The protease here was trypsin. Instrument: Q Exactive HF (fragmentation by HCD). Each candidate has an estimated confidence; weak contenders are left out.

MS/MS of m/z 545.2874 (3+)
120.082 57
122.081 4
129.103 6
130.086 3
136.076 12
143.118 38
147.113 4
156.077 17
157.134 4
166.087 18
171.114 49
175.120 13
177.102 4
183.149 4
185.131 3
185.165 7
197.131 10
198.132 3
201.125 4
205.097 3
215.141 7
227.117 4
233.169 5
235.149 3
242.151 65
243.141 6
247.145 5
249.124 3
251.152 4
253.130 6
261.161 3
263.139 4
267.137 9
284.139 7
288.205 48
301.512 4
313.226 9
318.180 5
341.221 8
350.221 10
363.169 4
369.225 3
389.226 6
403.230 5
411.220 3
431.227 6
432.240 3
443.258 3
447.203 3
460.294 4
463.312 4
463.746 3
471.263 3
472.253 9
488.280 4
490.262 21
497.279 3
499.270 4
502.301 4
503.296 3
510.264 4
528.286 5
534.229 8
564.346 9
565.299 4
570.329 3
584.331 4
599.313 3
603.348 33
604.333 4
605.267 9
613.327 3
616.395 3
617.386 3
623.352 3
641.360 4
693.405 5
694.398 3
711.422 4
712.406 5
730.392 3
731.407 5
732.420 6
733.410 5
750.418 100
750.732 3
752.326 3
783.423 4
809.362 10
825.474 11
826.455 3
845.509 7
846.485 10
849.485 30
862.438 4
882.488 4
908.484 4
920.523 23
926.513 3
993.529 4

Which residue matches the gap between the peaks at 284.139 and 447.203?
The distance between the peaks is 163.064, which fits the residue mass of tyrosine (Y), 163.063.

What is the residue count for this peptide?
Number of residues: 18.

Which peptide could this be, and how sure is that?
LGALSGAAALGFASYGAH
Assignment confidence: almost certain, 99%

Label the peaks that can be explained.
b3: 242.151
imm. F: 120.082
b2: 171.114
a2: 143.118
y1: 156.077
imm. Y: 136.076
b10: 825.474
y8: 809.362
y6: 605.267
y5: 534.229
y3: 284.139
internal LGF: 318.180
b9: 712.406
internal GFAS: 363.169
b8: 641.360
y2: 227.117
b11: 882.488
y4: 447.203
b8-H2O: 623.352
y7: 752.326
b9-H2O: 694.398
b7: 570.329

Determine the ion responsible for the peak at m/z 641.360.
The peak at m/z 641.360 is assigned to b8, which represents the first 8 residues (LGALSGAA), charge 1+.

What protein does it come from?
Transmembrane protein 256 (TMEM256, Q8N2U0), residues 11 to 28.